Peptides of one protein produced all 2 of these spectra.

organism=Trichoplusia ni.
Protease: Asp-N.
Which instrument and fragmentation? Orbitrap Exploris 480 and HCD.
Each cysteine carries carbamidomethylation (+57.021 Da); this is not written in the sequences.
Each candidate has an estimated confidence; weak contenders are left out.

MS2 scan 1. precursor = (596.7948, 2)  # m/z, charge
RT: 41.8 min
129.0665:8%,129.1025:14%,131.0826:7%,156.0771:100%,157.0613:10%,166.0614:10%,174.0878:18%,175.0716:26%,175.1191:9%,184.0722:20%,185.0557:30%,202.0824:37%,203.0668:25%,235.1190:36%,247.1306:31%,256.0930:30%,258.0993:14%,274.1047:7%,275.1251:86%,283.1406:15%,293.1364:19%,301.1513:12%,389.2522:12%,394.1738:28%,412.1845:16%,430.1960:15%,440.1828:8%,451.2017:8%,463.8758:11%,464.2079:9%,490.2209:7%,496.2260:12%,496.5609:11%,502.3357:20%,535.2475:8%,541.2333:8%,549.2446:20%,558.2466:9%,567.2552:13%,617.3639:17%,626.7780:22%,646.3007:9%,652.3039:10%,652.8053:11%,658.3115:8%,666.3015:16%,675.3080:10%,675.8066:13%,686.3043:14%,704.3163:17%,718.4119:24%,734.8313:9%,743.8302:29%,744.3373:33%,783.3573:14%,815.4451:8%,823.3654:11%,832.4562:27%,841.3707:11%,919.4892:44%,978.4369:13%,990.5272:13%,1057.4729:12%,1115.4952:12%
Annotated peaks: 175.1191 -> y1 +R, 389.2522 -> y3 +TI, 502.3357 -> y4 +I, 617.3639 -> y5 +D, 718.4119 -> y6 +T, 832.4562 -> y7 +N, 919.4892 -> y8 +S, 990.5272 -> y9 +A, 203.0668 -> b2 +DS, 274.1047 -> b3 +A, 185.0557 -> b2-H2O, 256.0930 -> b3-H2O, 175.0716 -> a2
Call: DSASNTDITIR - 0.99

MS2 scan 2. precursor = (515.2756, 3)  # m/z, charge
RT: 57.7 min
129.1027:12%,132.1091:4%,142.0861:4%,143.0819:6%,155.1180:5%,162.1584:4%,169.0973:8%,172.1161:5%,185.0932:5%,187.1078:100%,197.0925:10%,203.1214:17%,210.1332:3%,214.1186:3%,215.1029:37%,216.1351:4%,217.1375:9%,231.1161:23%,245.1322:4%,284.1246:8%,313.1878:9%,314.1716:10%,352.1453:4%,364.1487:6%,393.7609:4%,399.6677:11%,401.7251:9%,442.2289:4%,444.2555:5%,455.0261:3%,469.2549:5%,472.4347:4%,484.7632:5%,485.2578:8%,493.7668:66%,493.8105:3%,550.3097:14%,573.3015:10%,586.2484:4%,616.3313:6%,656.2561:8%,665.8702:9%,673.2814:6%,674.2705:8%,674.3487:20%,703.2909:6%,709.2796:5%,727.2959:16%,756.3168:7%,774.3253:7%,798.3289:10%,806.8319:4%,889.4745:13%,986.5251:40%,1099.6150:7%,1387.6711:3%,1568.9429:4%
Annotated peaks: 444.2555 -> y4, 573.3015 -> y5 +E, 674.3487 -> y6 +T, 401.7251 -> y7²⁺ +K, 889.4745 -> y8 +S, 986.5251 -> y9 +P, 493.7668 -> y9²⁺, 1099.6150 -> y10 +L, 550.3097 -> y10²⁺, 215.1029 -> b2 +DV, 314.1716 -> b3 +V, 214.1186 -> y4-NH3²⁺, 484.7632 -> y9-H2O²⁺, 485.2578 -> y9-NH3²⁺, 197.0925 -> b2-H2O, 187.1078 -> a2, 185.0932 -> internal-PS, 203.1214 -> internal-VM-CO, 216.1351 -> internal-SK, 217.1375 -> internal-ML-CO, 231.1161 -> internal-VM, 245.1322 -> internal-ML, 313.1878 -> internal-PSK
Call: DVVMLPSKTETPRA - 0.95

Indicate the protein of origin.
Proline-, glutamic acid- and leucine-rich protein 1-like isoform X1 (LOC113497688, A0A7E5VXV9).

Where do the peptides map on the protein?
DVVMLPSKTETPRA (589-602), DSASNTDITIR (603-613).

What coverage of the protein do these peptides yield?
In residues: 25 of 894, or 3%.